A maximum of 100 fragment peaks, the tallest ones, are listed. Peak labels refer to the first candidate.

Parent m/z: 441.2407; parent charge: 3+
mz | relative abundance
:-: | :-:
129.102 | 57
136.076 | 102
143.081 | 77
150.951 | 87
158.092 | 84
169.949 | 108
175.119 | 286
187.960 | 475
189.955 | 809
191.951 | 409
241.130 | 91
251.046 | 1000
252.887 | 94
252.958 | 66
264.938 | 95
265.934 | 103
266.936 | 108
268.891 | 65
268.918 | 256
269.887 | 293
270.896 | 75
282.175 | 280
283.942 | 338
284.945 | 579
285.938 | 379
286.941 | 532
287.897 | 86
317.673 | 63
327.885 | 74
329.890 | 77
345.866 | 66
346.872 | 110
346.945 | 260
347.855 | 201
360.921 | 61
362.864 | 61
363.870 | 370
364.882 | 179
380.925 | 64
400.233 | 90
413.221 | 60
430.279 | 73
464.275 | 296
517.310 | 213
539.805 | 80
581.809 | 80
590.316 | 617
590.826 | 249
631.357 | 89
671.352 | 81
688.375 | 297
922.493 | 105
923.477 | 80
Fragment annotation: 175.119 (y1); 430.279 (y4); 517.310 (y5); 631.357 (y6); 688.375 (y7); 413.221 (y8^2); 922.493 (y9); 539.805 (y10^2); 590.316 (y11^2); 143.081 (b1); 400.233 (b3); 317.673 (b5^2); 158.092 (y1-NH3); 671.352 (y7-NH3); 581.809 (y11-NH3^2)
Best match: (+43.01)-VTRPHGNSGVVR (confidence 80%) or other (confidence 20%)

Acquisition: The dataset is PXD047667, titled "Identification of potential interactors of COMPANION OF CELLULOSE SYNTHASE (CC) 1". Sample from Arabidopsis thaliana. Recorded for this sample: material: seedlings; time: 10 days growth; medium: liquid half-strength Murashige and Skoog with 1% sucrose; extract: microsomal fraction, anti-GFP immunoprecipitation. Protease used: trypsin. Which instrument and fragmentation? Q Exactive HF and HCD.